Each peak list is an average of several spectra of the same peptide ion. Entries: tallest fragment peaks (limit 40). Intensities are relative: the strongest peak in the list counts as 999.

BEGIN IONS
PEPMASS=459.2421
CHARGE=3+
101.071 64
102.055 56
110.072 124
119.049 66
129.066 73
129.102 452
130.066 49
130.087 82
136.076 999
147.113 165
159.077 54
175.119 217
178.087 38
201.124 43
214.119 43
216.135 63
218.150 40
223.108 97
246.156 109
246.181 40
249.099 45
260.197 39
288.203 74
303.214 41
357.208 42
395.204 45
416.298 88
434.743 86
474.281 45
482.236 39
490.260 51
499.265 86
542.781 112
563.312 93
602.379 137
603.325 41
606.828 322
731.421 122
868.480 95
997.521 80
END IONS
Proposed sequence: YSKEHEWLRK 99%
Theoretical neutral mass: 1374.7044 Da
Matched intensity: 74%
Residues the ladder does not order: none
Fragment assignments: [(147.113, "y1"), (303.214, "y2"), (416.298, "y3"), (602.379, "y4"), (731.421, "y5"), (868.480, "y6"), (434.743, "y6²⁺"), (997.521, "y7"), (499.265, "y7²⁺"), (563.312, "y8²⁺"), (606.828, "y9²⁺"), (129.102, "y1-H2O"), (130.087, "y1-NH3"), (357.208, "y5-H2O²⁺"), (490.260, "y7-H2O²⁺"), (223.108, "a2"), (216.135, "internal SK"), (395.204, "internal KEH"), (482.236, "internal SKEH"), (102.055, "imm(E)"), (110.072, "imm(H)"), (136.076, "imm(Y)")]

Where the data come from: The sample originates from Escherichia coli. Spectra were acquired by HCD fragmentation.